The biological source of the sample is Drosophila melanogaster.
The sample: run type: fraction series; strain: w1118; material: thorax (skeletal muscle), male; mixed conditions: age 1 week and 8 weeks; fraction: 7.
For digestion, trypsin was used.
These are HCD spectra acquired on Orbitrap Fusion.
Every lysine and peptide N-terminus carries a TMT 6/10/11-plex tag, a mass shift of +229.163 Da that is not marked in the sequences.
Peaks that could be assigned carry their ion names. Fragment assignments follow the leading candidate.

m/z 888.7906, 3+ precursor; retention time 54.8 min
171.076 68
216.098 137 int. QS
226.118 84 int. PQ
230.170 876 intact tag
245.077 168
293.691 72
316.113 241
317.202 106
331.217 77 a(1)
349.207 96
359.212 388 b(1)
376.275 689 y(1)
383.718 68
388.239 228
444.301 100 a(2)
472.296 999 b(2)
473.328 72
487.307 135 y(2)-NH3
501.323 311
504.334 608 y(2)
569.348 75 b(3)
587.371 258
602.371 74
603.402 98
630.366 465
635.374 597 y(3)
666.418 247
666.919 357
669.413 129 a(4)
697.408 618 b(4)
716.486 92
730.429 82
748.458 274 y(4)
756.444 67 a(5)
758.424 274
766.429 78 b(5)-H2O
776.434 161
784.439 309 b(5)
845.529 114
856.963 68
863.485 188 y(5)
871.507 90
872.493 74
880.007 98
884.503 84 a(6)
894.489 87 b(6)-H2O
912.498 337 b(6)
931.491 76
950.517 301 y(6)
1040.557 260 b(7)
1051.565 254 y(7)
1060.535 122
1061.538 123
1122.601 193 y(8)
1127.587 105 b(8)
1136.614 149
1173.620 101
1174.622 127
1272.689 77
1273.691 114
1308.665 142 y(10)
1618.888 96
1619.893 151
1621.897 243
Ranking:
  ELPQSQQSTQGEATSDIMQK, probability 99%
PTMs: only the fixed ones; Theoretical neutral mass: 2663.3478 Da; Precursor mass error: +0.8 ppm; Intensity explained: 60%; Cleavages seen: 17 of 19; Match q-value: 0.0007; Taxon: Drosophila melanogaster; Precursor neutral mass: 2663.350 Da